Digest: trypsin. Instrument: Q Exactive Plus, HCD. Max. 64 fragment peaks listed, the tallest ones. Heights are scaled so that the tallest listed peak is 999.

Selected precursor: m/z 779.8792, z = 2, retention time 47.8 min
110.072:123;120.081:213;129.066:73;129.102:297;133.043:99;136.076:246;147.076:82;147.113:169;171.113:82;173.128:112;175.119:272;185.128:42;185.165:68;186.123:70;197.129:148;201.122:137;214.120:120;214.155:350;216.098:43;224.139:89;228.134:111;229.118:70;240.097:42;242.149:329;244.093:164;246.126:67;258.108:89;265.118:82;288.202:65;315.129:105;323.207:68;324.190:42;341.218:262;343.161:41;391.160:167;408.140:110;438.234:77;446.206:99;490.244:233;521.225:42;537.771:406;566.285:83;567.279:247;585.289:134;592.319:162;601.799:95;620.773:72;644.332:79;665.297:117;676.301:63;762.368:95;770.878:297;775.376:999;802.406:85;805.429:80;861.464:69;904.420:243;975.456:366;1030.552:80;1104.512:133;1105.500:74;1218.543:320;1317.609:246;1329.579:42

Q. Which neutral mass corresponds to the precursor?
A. The neutral mass is 1557.744 Da, from (m/z − 1.00728) × 2.

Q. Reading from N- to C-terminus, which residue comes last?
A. R (arginine).

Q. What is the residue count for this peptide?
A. 14 residues long.

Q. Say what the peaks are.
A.
175.119  y1
490.244  y4
775.376  y7
904.420  y8
975.456  y9
1218.543  y11
1317.609  y12
242.149  b2
341.218  b3
224.139  b2-18
323.207  b3-18
324.190  b3-17
438.234  b4-17
567.279  b5-17
214.155  a2
770.878  precursor-18^2+
186.123  VN-28 internal
214.120  VN internal
216.098  NE-28 internal
244.093  NE internal
315.129  NEA internal
343.161  VNE internal

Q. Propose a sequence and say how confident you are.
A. QLVNEAEPSTPMSR
Reliability: confident

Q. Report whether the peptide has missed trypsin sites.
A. The peptide contains none.

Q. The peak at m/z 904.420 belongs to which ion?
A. m/z 904.420, ion y8, the last 8 residues (EPSTPMSR), charge 1+.

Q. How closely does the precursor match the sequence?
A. Calculated m/z: 779.8801; error: -1.2 ppm.

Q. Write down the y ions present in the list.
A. y1, y4, y7, y8, y9, y11 and y12.